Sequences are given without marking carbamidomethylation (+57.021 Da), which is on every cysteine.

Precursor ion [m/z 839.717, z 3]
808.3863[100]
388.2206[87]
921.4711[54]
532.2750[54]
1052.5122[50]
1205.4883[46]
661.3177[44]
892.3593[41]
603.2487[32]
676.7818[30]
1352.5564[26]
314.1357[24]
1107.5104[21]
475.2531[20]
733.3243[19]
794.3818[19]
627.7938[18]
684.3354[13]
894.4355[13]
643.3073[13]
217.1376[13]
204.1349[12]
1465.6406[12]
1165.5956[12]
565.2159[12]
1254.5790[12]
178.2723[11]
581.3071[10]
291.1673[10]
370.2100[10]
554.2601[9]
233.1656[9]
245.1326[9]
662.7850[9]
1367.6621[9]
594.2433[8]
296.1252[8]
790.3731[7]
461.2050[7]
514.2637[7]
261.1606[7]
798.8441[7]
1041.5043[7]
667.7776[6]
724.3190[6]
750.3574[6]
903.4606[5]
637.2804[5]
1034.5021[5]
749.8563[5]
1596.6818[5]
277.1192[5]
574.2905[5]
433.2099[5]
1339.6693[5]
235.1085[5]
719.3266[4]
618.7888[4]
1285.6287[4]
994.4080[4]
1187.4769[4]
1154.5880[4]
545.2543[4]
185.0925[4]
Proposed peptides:
1) SGS(+79.97)PRPTEPTDFLMLFEGSPSGK | 80%
2) S(+79.97)GSPRPTEPTDFLMLFEGSPSGK | 20%
Precursor neutral mass: 2516.129 Da
Peak labels for the leading candidate:
185.0925: internal SP
204.1349: y2
217.1376: internal LM-CO
233.1656: internal FL-CO
245.1326: internal LM
261.1606: internal FL
277.1192: internal FE
291.1673: y3
296.1252: internal PTD-H2O
314.1357: internal PTD
370.2100: y4-H2O
388.2206: y4
461.2050: internal PTDF
475.2531: y5
514.2637: y6-H2O
532.2750: y6
554.2601: b11-H3PO4^2
565.2159: b5
574.2905: y11-H2O^2
581.3071: internal PRPTE
594.2433: b11-H2O^2
603.2487: b11^2
627.7938: b12-H3PO4^2
643.3073: y7-H2O
661.3177: y7
667.7776: b12-H2O^2
676.7818: b12^2
684.3354: b13-H3PO4^2
724.3190: b13-H2O^2
733.3243: b13^2
749.8563: b14-H3PO4^2
750.3574: b14-H3PO4^2 M+1
790.3731: y8-H2O
794.3818: b8-H3PO4
798.8441: b14^2
808.3863: y8
892.3593: b8
903.4606: y9-H2O
921.4711: y9
1034.5021: y10-H2O
1052.5122: y10
1107.5104: b11-H3PO4
1165.5956: y11
1187.4769: b11-H2O
1205.4883: b11
1254.5790: b12-H3PO4
1352.5564: b12
1367.6621: b13-H3PO4
1465.6406: b13
1596.6818: b14

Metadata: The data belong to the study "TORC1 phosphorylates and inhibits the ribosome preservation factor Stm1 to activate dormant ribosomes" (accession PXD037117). Species in the dataset: Saccharomyces cerevisiae and Homo sapiens. Conditions of this sample: extract: phosphopeptides (Fe(III)-IMAC enrichment). Recorded on Orbitrap Fusion Lumos.